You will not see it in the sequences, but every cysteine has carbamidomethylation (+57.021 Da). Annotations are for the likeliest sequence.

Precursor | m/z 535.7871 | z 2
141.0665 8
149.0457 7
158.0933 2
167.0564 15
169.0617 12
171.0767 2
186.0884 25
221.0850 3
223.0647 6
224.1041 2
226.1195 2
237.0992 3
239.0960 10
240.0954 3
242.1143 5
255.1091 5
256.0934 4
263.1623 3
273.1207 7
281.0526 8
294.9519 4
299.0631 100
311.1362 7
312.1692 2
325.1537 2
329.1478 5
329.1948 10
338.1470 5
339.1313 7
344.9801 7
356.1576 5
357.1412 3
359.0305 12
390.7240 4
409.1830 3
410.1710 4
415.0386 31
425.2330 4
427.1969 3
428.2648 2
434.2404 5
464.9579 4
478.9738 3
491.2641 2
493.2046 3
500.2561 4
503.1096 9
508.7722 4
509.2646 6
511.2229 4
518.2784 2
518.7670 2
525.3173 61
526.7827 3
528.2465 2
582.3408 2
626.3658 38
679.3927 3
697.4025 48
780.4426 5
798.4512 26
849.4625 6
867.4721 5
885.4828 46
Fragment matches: 158.09 (a2) | 169.06 (b2-NH3) | 186.09 (b2) | 255.11 (b3-H2O) | 256.09 (b3-NH3) | 263.16 (y5++) | 273.12 (b3) | 312.17 (y3-NH3) | 329.19 (y3) | 356.16 (b4-H2O) | 357.14 (b4-NH3) | 390.72 (y8-H2O++) | 427.20 (b5-H2O) | 428.26 (y4) | 434.24 (y9-H2O++) | 491.26 (y10-H2O++) | 525.32 (y5) | 526.78 (precursor-H2O++) | 528.25 (b6-H2O) | 626.37 (y6) | 679.39 (y7-H2O) | 697.40 (y7) | 780.44 (y8-H2O) | 798.45 (y8) | 867.47 (y9-H2O) | 885.48 (y9)
Candidates, best first:
* ANSTATPVGPR (confident, 99%)
PTMs: none; Chemical formula: C44H75N15O16; Mass error: +7.5 ppm; Explained intensity: 52%; Bond coverage: 7 of 10; Protein match: Glycerophosphodiester phosphodiesterase domain-containing protein 5 (GDPD5, Q8WTR4); Position in protein: 580-590; Precursor neutral mass: 1069.560 Da

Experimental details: The sample was prepared from Homo sapiens. Spectra were acquired by HCD fragmentation.